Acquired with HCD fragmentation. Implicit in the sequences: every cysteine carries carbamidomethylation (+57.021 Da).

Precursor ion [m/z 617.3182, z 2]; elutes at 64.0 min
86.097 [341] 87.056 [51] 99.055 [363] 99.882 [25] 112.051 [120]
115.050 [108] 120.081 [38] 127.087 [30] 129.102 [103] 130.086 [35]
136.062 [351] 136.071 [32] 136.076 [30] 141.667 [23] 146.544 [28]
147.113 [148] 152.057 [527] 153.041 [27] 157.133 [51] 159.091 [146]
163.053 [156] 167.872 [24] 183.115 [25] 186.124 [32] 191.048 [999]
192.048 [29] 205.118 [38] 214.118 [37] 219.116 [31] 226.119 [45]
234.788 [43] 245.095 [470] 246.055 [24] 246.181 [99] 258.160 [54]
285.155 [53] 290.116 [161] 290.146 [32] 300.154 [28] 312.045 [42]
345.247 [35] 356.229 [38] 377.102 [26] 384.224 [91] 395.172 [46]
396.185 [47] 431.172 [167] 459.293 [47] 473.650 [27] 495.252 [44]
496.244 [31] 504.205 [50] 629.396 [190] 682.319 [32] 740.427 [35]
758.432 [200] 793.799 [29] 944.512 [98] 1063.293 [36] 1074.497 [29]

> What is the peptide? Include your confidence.
[Carbamyl]-M[Oxidation]VWEGLNVVK - 99%

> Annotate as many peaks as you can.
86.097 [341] [immonium L/I] 87.056 [51] [immonium N] 99.055 [363] [none] 99.882 [25] [none] 112.051 [120] [none]
115.050 [108] [none] 120.081 [38] [none] 127.087 [30] [none] 129.102 [103] [y1-H2O] 130.086 [35] [y1-NH3]
136.062 [351] [none] 136.071 [32] [none] 136.076 [30] [none] 141.667 [23] [none] 146.544 [28] [none]
147.113 [148] [y1] 152.057 [527] [none] 153.041 [27] [none] 157.133 [51] [none] 159.091 [146] [immonium W]
163.053 [156] [a1] 167.872 [24] [none] 183.115 [25] [none] 186.124 [32] [internal NV-CO] 191.048 [999] [b1]
192.048 [29] [none] 205.118 [38] [none] 214.118 [37] [internal NV] 219.116 [31] [none] 226.119 [45] [b2-CH4SO]
234.788 [43] [none] 245.095 [470] [none] 246.055 [24] [none] 246.181 [99] [y2] 258.160 [54] [none]
285.155 [53] [internal GLN] 290.116 [161] [b2] 290.146 [32] [none] 300.154 [28] [internal EGL] 312.045 [42] [none]
345.247 [35] [y3] 356.229 [38] [none] 377.102 [26] [none] 384.224 [91] [internal GLNV] 395.172 [46] [none]
396.185 [47] [none] 431.172 [167] [none] 459.293 [47] [y4] 473.650 [27] [none] 495.252 [44] [none]
496.244 [31] [none] 504.205 [50] [none] 629.396 [190] [y6] 682.319 [32] [none] 740.427 [35] [y7-H2O]
758.432 [200] [y7] 793.799 [29] [none] 944.512 [98] [y8] 1063.293 [36] [none] 1074.497 [29] [none]

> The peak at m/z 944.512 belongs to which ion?
That peak, m/z 944.512, is y8: the last 8 residues (WEGLNVVK), charge 1+.

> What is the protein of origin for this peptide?
Putative nucleoside diphosphate kinase (NME2P1, O60361), residues 61 to 70; it is shared, with other genes numbering 2.

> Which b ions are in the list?
b1 and b2.